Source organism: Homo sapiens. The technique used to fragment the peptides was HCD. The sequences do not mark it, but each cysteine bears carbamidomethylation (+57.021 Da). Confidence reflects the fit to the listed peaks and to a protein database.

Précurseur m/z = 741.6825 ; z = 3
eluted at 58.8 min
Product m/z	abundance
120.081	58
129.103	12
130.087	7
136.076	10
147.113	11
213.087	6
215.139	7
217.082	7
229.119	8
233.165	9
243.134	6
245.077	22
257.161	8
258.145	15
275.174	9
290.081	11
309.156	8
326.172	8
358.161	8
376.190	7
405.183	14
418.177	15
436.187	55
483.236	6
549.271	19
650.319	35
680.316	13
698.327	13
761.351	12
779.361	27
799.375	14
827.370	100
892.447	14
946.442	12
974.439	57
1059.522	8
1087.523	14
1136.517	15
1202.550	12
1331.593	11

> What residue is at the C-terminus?
That is lysine (K).

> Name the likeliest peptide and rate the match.
RYYGGTEFIDELETLCQ(+0.98)K [99%]

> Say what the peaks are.
imm F: 120.08
y1-H2O: 129.10
y1-NH3: 130.09
imm Y: 136.08
y1: 147.11
int. TL: 215.14
int. DE-CO: 217.08
int. ID: 229.12
int. EL: 243.13
int. DE: 245.08
y2-H2O: 258.15
int. CQ(+0.98): 290.08
int. IDE: 358.16
int. FID: 376.19
b7-H2O++: 405.18
y3-H2O: 418.18
y3: 436.19
b3: 483.24
y4: 549.27
y5: 650.32
b6-H2O: 680.32
b6: 698.33
y6-H2O: 761.35
y6: 779.36
a7: 799.38
b7: 827.37
y7: 892.45
a8: 946.44
b8: 974.44
a9: 1059.52
b9: 1087.52
y9: 1136.52
b10: 1202.55
b11: 1331.59